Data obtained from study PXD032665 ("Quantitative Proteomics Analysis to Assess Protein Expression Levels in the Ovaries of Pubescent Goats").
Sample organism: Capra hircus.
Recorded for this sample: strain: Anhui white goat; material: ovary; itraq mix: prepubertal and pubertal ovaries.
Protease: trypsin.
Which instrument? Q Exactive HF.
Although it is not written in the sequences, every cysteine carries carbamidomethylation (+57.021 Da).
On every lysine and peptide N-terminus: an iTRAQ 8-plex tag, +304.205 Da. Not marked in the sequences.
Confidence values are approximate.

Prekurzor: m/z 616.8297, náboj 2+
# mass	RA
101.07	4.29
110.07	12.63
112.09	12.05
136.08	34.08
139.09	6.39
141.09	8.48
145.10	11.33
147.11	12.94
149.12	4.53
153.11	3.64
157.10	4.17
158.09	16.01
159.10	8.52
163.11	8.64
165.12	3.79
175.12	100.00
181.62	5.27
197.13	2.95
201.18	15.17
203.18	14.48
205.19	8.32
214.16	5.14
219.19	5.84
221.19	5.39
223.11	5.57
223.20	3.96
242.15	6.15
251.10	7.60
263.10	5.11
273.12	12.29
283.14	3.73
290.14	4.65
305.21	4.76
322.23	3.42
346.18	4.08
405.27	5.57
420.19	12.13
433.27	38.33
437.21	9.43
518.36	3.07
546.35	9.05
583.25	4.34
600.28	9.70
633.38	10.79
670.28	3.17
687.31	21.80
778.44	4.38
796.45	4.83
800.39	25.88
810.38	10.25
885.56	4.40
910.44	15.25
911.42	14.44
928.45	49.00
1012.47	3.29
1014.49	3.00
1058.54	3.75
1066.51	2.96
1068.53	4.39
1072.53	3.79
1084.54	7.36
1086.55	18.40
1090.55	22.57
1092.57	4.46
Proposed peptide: QLSYFDR
How sure: 99%
Modifications: only the fixed ones; Formula: C49[13C]7H85N14[15N]O16; Precursor mass error: -4.5 ppm; Residues whose order the peaks leave open: none
Marked peaks: 175.12 y1+; 290.14 y2+; 437.21 y3+; 600.28 y4+; 687.31 y5+; 800.39 y6+; 433.27 b1+; 546.35 b2+; 633.38 b3+; 796.45 b4+; 1058.54 b6+; 158.09 y1-NH3+; 273.12 y2-NH3+; 420.19 y3-NH3+; 583.25 y4-NH3+; 670.28 y5-NH3+; 778.44 b4-H2O+; 405.27 a1+; 518.36 a2+; 223.11 internal SY-CO; 251.10 internal SY; 263.10 internal FD; 101.07 imm. Q; 112.09 imm. R-NH3; 136.08 imm. Y